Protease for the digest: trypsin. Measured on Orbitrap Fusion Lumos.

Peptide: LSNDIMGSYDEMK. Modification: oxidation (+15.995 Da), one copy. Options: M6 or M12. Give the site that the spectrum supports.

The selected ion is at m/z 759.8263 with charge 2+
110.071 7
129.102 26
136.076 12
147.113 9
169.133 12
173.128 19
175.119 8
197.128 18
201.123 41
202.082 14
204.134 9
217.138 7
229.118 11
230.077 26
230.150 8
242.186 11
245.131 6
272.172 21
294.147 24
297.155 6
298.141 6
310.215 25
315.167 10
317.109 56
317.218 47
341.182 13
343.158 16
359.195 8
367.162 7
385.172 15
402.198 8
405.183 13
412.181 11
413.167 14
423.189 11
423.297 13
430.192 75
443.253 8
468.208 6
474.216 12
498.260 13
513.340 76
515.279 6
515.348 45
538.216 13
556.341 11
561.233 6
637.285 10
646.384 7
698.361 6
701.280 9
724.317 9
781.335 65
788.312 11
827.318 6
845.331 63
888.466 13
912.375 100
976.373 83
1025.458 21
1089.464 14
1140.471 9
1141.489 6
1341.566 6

y2 at 294.147, y4 at 538.216 and y7 at 845.331 can be matched with the modification on M12, but not with it on M6. The modification is placed on M12, which gives LSNDIMGSYDEM[Oxidation]K.

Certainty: 0.99
Labelled peaks:
- 147.113: y1
- 294.147: y2
- 423.189: y3
- 538.216: y4
- 701.280: y5
- 788.312: y6
- 845.331: y7
- 976.373: y8
- 1089.464: y9
- 201.123: b2
- 315.167: b3
- 430.192: b4
- 129.102: y1-H2O
- 230.150: y2-CH4SO
- 359.195: y3-CH4SO
- 405.183: y3-H2O
- 474.216: y4-CH4SO
- 637.285: y5-CH4SO
- 724.317: y6-CH4SO
- 781.335: y7-CH4SO
- 827.318: y7-H2O
- 912.375: y8-CH4SO
- 1025.458: y9-CH4SO
- 1341.566: y12-CH4SO
- 297.155: b3-H2O
- 298.141: b3-NH3
- 412.181: b4-H2O
- 413.167: b4-NH3
- 173.128: a2
- 402.198: a4
- 317.109: SND internal
- 343.158: NDI internal
- 136.076: imm Y